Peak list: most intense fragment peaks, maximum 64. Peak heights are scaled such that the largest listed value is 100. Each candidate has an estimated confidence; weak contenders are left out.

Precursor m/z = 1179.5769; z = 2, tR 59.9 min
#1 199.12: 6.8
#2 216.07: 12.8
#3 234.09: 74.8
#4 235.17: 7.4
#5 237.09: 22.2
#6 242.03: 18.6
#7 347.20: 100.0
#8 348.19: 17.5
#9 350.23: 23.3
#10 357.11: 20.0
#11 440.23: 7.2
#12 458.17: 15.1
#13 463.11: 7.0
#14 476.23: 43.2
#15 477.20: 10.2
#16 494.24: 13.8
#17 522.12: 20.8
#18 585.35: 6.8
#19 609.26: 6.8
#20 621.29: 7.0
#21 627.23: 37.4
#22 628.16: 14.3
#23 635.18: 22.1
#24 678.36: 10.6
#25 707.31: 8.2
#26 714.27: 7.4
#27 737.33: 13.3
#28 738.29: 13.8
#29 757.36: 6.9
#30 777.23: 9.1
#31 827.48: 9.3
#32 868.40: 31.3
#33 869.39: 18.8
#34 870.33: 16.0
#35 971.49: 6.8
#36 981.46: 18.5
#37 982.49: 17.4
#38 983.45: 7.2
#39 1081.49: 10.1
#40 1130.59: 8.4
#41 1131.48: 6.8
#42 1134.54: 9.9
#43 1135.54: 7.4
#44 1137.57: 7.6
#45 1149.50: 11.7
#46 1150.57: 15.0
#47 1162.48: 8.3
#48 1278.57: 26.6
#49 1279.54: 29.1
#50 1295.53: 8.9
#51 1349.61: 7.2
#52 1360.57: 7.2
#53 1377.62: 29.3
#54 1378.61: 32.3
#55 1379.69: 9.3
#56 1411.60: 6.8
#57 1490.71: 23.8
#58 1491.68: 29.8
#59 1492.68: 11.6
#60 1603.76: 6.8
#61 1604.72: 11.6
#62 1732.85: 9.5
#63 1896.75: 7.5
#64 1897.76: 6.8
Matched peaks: 234.09 y(2)+, 347.20 y(3)+, 476.23 y(4)+, 627.23 y(5)+, 868.40 y(7)+, 981.46 y(8)+, 242.03 b(2)+, 357.11 b(3)+, 621.29 b(5)+, 678.36 b(6)+, 777.23 b(7)+, 1149.50 b(10)+, 1278.57 b(11)+, 1377.62 b(12)+, 1490.71 b(13)+, 1603.76 b(14)+, 216.07 y(2)-H2O+, 458.17 y(4)-H2O+, 609.26 y(5)-H2O+, 737.33 y(6)-H2O+, 738.29 y(6)-NH3+, 1360.57 b(12)-NH3+, 1349.61 a(12)+, 477.20 y(4)+ isotope, 628.16 y(5)+ isotope, 869.39 y(7)+ isotope
Matches:
1. LQDYTGVEKDEVILQC(triox)EISK | strong, 90%
Mods: trioxidation on C16 | Protein: Titin (TTN, Q8WZ42) | Protein positions: 12951-12970 | Neutral mass: 2357.139 Da | Stretches of unproven order: L1-Q2, Y4-T5, E8-D10, S19-K20

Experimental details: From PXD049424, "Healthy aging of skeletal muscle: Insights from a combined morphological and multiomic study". The specimen is from Homo sapiens. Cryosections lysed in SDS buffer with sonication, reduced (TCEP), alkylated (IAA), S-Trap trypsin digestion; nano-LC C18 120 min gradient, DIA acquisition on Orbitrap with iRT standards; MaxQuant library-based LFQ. Experimental condition: material: skeletal muscle biopsy; clinical group: healthy (no neuromuscular disorder); extract: whole tissue protein lysate, tryptic digest. The enzyme used for digestion was trypsin. MS/MS on Orbitrap Fusion Lumos, fragmentation by HCD. Fragments were measured at unit resolution, so match them within 0.5 m/z.